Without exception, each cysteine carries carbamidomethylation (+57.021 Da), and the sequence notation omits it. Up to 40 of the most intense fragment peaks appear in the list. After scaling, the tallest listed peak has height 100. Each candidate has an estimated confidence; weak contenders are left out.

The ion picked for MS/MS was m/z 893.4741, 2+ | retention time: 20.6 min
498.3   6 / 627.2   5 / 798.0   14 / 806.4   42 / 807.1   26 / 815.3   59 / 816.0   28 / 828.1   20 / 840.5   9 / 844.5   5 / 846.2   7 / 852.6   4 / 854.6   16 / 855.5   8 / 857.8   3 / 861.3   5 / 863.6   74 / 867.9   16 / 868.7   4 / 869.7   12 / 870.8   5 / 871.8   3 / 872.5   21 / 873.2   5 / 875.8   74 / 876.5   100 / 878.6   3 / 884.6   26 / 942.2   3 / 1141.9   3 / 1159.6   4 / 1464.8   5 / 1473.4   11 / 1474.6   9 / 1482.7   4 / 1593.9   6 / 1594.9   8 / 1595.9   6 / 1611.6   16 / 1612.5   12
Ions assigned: 844.5 y7 | 1159.6 y10 | 1473.4 y13 | 815.3 y14(2+) | 498.3 b4 | 627.2 b5 | 828.1 b7 | 942.2 b8 | 1482.7 b13 | 1611.6 b14 | 806.4 b14(2+) or y14-H2O(2+) | 1612.5 b14+i
Match: RRANENSNIQVLSER
Chance of being right: 0.99
Modified residues: none | Elemental formula: C71H124N28O26 | Calculated mass: 1784.9242 Da | Precursor mass error: +5.3 ppm | Intensity explained: 27% | Bond coverage: 8 of 14 | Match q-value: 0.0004 | Source protein: Pre-mRNA 3'-end-processing factor FIP1 (FIP1L1, Q6UN15) | Precursor neutral mass: 1784.934 Da | Order not fixed by the main ion series: A3-N4, N6-S7, I9-S13

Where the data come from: The sample material stems from Homo sapiens. Experimental condition: material: cultured cells; health: colorectal cancer; mixed cell lines: SW480 (non-metastatic) and SW620 (metastatic). Proteolysis: trypsin. The data come from LTQ Orbitrap Velos. Low-resolution MS/MS; allow 0.5 m/z on fragment masses.